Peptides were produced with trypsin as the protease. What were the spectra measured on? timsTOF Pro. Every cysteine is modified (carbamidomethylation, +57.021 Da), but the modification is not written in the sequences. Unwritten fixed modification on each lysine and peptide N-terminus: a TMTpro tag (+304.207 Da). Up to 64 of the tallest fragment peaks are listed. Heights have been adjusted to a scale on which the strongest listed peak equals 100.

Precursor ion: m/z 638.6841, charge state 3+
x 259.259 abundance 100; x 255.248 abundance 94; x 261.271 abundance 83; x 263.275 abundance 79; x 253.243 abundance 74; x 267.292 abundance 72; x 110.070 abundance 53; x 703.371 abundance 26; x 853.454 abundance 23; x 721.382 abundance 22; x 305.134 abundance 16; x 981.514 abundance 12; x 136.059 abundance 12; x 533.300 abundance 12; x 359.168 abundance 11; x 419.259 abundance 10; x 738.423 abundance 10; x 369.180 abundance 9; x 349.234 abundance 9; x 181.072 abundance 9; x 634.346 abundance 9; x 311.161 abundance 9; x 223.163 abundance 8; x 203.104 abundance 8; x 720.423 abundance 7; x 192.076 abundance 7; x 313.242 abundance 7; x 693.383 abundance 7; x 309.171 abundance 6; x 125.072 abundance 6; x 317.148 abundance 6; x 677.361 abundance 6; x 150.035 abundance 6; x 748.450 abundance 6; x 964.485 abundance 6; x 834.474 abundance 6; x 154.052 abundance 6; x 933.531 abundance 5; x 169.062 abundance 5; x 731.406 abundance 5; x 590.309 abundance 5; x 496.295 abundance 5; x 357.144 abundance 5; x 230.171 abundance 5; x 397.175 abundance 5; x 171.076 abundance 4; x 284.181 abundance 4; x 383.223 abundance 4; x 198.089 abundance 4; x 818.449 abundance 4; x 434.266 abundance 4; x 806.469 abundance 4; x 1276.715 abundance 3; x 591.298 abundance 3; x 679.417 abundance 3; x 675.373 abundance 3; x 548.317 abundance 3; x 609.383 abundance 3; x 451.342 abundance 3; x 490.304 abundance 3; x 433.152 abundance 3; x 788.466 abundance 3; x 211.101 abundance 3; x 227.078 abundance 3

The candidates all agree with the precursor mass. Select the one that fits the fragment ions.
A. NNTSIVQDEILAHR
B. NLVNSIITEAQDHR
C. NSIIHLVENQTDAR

NNTSIVQDEILAHR, listed as A.

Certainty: 0.99
What each peak is: y4+ (496.295), y5+ (609.383), y6+ (738.423), y7+ (853.454), y8+ (981.514), b1+ (419.259), b2+ (533.300), b3+ (634.346), b4+ (721.382), b5+ (834.474), b6+ (933.531), y6-H2O+ (720.423), y8-NH3+ (964.485), b4-H2O+ (703.371), a4+ (693.383), a5+ (806.469), Imm-H (110.070)